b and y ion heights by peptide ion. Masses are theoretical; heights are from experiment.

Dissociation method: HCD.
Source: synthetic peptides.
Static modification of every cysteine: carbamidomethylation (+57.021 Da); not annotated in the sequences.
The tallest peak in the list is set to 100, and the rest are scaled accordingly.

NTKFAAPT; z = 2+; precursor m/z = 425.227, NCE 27
120.066: 14.0 y1
216.098: 4.0 b2
217.118: 100.0 y2
288.155: 3.0 y3
317.171: 2.0 b6^2
562.298: 8.0 b5
633.336: 58.0 b6
634.356: 26.0 y6
735.404: 3.0 y7

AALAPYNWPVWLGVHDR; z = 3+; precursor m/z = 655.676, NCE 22
143.081: 4.0 b2
175.119: 1.0 y1
256.166: 44.0 b3
327.203: 27.0 b4
427.205: 1.0 y3
539.793: 2.0 y9^2
583.295: 4.0 y5
632.833: 2.0 y10^2
689.854: 3.0 y11^2
696.379: 2.0 y6
771.386: 3.0 y12^2
819.912: 100.0 y13^2
855.431: 18.0 y14^2
882.458: 2.0 y7
911.973: 5.0 y15^2
1078.579: 5.0 y9

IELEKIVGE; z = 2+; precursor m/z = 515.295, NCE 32
148.060: 15.0 y1
205.082: 30.0 y2
243.134: 100.0 b2
304.150: 7.0 y3
356.218: 7.0 b3
394.232: 3.0 y7^2
417.234: 5.0 y4
485.261: 4.0 b4
545.329: 26.0 y5
613.356: 31.0 b5
674.372: 33.0 y6
726.440: 16.0 b6
787.456: 73.0 y7
825.508: 6.0 b7
916.499: 29.0 y8

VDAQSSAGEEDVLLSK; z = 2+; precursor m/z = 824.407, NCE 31
147.113: 13.0 y1
215.103: 63.0 b2
234.145: 49.0 y2
286.140: 33.0 b3
347.229: 38.0 y3
414.198: 15.0 b4
460.313: 47.0 y4
501.230: 10.0 b5
559.381: 20.0 y5
588.262: 2.0 b6
659.299: 3.0 b7
674.408: 15.0 y6
681.841: 3.0 y13^2
803.451: 24.0 y7
845.364: 2.0 b9
932.494: 18.0 y8
989.515: 98.0 y9
1060.552: 67.0 y10
1089.433: 2.0 b11
1147.584: 66.0 y11
1234.616: 100.0 y12
1362.675: 2.0 y13
1433.712: 3.0 y14